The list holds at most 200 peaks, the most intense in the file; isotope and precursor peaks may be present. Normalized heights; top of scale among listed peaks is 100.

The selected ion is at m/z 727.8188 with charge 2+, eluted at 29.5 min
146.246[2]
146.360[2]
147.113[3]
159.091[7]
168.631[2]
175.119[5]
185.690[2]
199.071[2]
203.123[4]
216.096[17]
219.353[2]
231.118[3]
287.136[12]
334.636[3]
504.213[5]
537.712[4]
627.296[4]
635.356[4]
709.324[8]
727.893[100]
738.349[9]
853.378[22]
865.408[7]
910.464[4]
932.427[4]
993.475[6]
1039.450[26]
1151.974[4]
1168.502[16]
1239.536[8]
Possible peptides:
  TNAEWDFNTNSR: confident
Modified residues: none
Chemical formula: C61H87N19O23
Mass error: +0.6 ppm
Cleavages seen: 6 of 11
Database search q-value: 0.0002
Fragment annotation: y8 = 1039.450; y7 = 853.378; b2 = 216.096; y9 = 1168.502; b3 = 287.136; y6 = 738.349; y10 = 1239.536; imm W = 159.091; y1 = 175.119; b2-NH3 = 199.071

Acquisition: Sample source (organism): Arabidopsis thaliana. Digestion was done with trypsin.